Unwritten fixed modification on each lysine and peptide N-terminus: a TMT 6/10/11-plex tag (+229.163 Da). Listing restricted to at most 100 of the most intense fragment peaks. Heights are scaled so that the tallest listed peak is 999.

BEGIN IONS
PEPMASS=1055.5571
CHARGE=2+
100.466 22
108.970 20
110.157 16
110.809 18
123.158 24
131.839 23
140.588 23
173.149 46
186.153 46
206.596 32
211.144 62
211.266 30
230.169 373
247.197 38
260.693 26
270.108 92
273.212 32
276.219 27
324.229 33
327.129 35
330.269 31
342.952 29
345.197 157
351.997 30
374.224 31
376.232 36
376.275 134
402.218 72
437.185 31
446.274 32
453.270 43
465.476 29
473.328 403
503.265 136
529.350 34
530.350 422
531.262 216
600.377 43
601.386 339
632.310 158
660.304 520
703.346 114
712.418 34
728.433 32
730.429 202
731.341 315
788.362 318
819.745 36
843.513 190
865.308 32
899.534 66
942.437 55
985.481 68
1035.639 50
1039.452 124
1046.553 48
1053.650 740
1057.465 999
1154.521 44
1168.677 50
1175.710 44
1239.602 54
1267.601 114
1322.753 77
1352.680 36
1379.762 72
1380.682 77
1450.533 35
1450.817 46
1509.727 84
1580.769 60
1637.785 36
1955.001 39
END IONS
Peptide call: DGEEAGPGDPLLEAGPK
Assignment confidence: 99%
Alternative assignments: none
Modified residues: only the fixed ones
Calculated mass: 2109.0996 Da
Precursor mass error: +0.0 ppm
Species: Canis lupus
Order not fixed by the main ion series: P7-G8
What each peak is: 211.144 (internal-PL) | 230.169 (cleaved tag) | 270.108 (internal-PGD) | 324.229 (internal-PLL) | 327.129 (internal-GPGD) | 345.197 (b1) | 374.224 (a2) | 376.275 (y1) | 402.218 (b2) | 453.270 (internal-PLLE) | 473.328 (y2) | 503.265 (a3) | 530.350 (y3) | 531.262 (b3) | 601.386 (y4) | 632.310 (a4) | 660.304 (b4) | 703.346 (a5) | 712.418 (y5-H2O) | 730.429 (y5) | 731.341 (b5) | 788.362 (b6) | 843.513 (y6) | 942.437 (b8) | 1035.639 (y8-H2O) | 1039.452 (b9-H2O) | 1046.553 (parent-H2O²⁺) | 1053.650 (y8) | 1057.465 (b9) | 1154.521 (b10) | 1168.677 (y9) | 1239.602 (a11) | 1267.601 (b11) | 1322.753 (y11) | 1352.680 (a12) | 1379.762 (y12) | 1380.682 (b12) | 1450.817 (y13) | 1509.727 (b13) | 1580.769 (b14) | 1637.785 (b15)

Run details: The sample under study is from Canis lupus familiaris. Experimental condition: strain: MDCK-II. The proteins were cleaved with trypsin. Mass spectrometer: Orbitrap Fusion Lumos.